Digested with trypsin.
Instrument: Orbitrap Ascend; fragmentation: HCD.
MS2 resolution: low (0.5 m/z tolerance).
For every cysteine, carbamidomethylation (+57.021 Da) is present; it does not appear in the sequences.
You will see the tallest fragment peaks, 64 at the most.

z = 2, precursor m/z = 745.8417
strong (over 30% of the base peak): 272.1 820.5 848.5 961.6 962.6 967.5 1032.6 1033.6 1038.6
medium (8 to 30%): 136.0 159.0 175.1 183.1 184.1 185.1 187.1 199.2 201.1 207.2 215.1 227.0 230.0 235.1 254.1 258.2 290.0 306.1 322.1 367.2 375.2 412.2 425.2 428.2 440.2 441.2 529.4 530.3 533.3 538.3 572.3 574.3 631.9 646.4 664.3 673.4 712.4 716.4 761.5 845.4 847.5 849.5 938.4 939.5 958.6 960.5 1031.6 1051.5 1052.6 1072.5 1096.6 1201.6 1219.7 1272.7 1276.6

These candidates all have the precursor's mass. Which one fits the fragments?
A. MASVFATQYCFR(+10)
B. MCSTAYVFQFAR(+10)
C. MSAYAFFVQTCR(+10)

MSAYAFFVQTCR(+10) (C).

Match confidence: 99%
Ions assigned: 967.5 (y7) | 1038.6 (y8) | 820.5 (y6) | 272.1 (b3-H2O) | 673.4 (y5) | 136.0 (immonium Y) | 201.1 (b2-H2O) | 1201.6 (y9) | 1272.7 (y10) | 574.3 (y4) | 185.1 (y1) | 290.0 (b3) | 425.2 (a4)